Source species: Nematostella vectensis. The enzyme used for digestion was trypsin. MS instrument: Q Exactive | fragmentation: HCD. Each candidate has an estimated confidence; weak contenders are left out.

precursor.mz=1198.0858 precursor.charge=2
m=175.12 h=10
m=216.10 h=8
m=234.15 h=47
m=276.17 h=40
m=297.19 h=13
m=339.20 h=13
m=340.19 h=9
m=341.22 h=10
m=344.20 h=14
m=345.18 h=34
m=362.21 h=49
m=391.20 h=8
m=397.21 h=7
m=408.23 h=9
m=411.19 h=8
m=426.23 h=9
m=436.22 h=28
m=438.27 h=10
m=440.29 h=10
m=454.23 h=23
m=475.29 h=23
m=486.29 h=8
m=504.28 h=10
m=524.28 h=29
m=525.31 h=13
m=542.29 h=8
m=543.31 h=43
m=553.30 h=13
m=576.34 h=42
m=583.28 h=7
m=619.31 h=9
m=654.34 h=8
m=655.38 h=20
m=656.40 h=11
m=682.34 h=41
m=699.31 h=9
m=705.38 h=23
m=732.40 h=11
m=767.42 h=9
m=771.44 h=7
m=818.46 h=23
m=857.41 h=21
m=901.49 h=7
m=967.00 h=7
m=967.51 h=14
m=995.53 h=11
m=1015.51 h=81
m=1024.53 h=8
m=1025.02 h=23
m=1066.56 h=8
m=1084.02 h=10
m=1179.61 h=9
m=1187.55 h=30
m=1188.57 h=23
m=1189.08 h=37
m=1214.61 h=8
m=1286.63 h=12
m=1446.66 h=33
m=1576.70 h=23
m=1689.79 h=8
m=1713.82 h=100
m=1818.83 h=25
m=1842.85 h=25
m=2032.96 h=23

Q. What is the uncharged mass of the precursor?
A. 2394.157 Da [(m/z − 1.00728) × 2].

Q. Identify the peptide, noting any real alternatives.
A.
  VEGPGIEPGIC(+57.02)VGDPADIDIDTR [confident]

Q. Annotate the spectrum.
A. y1 (175.12), y2 (276.17), y3 (391.20), y4 (504.28), y5 (619.31), y6 (732.40), y9 (1015.51), y11 (1187.55), y12 (1286.63), y13 (1446.66), y16 (1713.82), y16^2+ (857.41), y17 (1842.85), y21^2+ (1084.02), b6 (553.30), b7 (682.34), a6 (525.31), precursor-H2O^2+ (1189.08), int IEP (340.19), int PGIE (397.21)

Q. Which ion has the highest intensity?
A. m/z 1713.82 corresponds to y16, i.e. the last 16 residues (PGICVGDPADIDIDTR), charge 1+.

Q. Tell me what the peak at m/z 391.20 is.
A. The peak at m/z 391.20 is assigned to y3, which represents the last 3 residues (DTR), charge 1+.

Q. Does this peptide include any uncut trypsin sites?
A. None present.

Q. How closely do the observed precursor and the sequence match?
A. Theoretical m/z = 1198.0759, thus error = +8.2 ppm.